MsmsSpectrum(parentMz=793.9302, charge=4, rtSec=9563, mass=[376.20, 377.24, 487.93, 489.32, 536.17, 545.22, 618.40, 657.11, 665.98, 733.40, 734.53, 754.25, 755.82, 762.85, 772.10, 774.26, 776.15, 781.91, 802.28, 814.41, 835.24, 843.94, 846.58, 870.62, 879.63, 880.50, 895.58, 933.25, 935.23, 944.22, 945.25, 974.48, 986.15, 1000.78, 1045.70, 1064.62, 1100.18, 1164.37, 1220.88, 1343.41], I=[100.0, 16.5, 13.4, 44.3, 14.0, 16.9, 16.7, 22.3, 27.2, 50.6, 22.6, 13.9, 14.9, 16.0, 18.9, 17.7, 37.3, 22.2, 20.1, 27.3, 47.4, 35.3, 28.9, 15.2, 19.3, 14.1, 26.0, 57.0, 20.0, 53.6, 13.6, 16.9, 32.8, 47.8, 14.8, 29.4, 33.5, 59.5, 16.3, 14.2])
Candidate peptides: {"K[+229.1629]LDGETTDLQDQIAELQAQIDELK[+229.1629]": "moderate, 65%", "[+229.1629]-KLDGETTDLQDQIAELQAQIDELK[+229.1629]": "very low, 35%"}
Protein match: Myosin-10 (MYH10, P35580)
Position in protein: 1059-1082
Precursor neutral mass: 3171.692 Da
Fragment matches under the best match: 376.20 is y1+; 377.24 is y1+ isotope; 487.93 is b7++ or y6++; 489.32 is y2+; 545.22 is b8++; 618.40 is y3+; 665.98 is b10++; 733.40 is y4+; 734.53 is y4+ isotope; 843.94 is b13++; 846.58 is y5+; 870.62 is b14-H2O++; 879.63 is b14++; 944.22 is b15++; 974.48 is b7+ or y6+; 986.15 is y15++; 1000.78 is b16++; 1045.70 is y7+; 1064.62 is b17++; 1100.18 is y17++ or b18++; 1164.37 is b19++; 1220.88 is b20++

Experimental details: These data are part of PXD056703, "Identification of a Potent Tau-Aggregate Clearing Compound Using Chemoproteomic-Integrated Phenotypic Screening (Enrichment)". The sample material stems from Homo sapiens. Recorded for this sample: strain: SH-SY5Y; material: cell lysate; extract: streptavidin enrichment of probe-labelled proteins. The protease here was trypsin. Precursors were fragmented using CID; instrument: Orbitrap Fusion Lumos. MS2 resolution: low (0.5 m/z tolerance).